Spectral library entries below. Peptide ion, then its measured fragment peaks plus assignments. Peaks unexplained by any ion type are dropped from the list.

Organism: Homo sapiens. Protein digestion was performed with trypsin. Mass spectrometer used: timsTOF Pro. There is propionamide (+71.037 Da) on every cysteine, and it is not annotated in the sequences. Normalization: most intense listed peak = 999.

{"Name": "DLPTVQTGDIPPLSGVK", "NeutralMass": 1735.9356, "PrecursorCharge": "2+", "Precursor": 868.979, "peakList": [[298.175,27,"a3"],[390.236,60,"y4"],[409.209,80,"b4-H2O"],[426.237,170,"PTVQ internal"],[427.216,38,"b4"],[508.277,232,"b5-H2O"],[526.285,40,"b5"],[527.285,121,"PTVQT internal"],[584.304,31,"PTVQTG internal"],[600.365,65,"y6"],[654.345,82,"b6"],[697.426,515,"y7"],[737.383,42,"b7-H2O"],[755.391,38,"b7"],[794.397,48,"b8-H2O"],[810.509,118,"y8"],[812.417,72,"b8"],[925.528,58,"y9"],[927.445,59,"b9"],[982.553,258,"y10"],[1040.521,30,"b10"],[1083.604,209,"y11"],[1211.662,309,"y12"],[1310.736,90,"y13"],[1490.814,178,"y15-H2O"],[1508.834,999,"y15"],[1736.942,126,"prec"]]}
Probability: 99%

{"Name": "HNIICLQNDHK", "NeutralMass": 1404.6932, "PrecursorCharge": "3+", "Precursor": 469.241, "peakList": [[252.110,205,"b2"],[253.096,71,"DH internal"],[284.174,165,"y2"],[347.184,257,"b3-H2O"],[348.171,64,"b3-NH3"],[365.193,661,"b3"],[367.139,98,"NDH internal"],[368.686,68,"y6-H2O 2+"],[381.193,70,"y3-H2O"],[399.202,116,"y3"],[450.283,130,"a4"],[478.279,999,"b4"],[495.195,72,"QNDH internal"],[495.228,85,"y4-H2O"],[496.214,74,"y4-NH3"],[513.245,346,"y4"],[623.290,284,"y5-H2O"],[624.277,514,"y5-NH3"],[641.299,486,"y5"],[652.324,463,"b5"],[754.385,523,"y6"],[928.436,297,"y7"]]}
Probability: 99%